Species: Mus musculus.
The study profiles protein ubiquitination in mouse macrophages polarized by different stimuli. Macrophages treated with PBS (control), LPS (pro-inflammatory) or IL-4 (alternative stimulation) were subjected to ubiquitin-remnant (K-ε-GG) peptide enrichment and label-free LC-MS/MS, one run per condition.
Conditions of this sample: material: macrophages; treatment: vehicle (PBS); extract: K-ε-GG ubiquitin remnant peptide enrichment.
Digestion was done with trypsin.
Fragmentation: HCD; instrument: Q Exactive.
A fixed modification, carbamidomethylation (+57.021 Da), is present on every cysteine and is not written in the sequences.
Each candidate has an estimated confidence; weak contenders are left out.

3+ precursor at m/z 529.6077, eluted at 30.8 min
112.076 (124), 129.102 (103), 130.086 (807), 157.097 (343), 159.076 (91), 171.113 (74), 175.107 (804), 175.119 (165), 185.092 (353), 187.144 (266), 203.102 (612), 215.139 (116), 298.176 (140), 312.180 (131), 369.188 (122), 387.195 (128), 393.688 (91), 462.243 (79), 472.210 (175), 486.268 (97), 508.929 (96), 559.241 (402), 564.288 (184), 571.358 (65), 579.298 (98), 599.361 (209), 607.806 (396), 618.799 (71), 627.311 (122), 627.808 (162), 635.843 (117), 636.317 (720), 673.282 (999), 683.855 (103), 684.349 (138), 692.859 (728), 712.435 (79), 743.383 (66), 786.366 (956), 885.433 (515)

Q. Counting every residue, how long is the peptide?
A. The peptide is 13 residues long.

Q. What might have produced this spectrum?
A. TTLGSK[+114.0429]VINSCHR, 99%

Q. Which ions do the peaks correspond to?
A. y1 = 175.12 | y2 = 312.18 | y3 = 472.21 | y4 = 559.24 | y5 = 673.28 | y6 = 786.37 | y6^2 = 393.69 | y7 = 885.43 | y8^2 = 564.29 | y9^2 = 607.81 | y10^2 = 636.32 | y11^2 = 692.86 | y11^3 = 462.24 | y12^2 = 743.38 | b2 = 203.10 | y10-H2O^2 = 627.31 | y10-NH3^2 = 627.81 | y11-H2O^2 = 683.86 | y11-NH3^2 = 684.35 | b2-H2O = 185.09 | b3-H2O = 298.18 | a2 = 175.11 | internal LG = 171.11 | internal TL-CO = 187.14 | internal TL = 215.14 | internal GSK[+114.0429]V = 486.27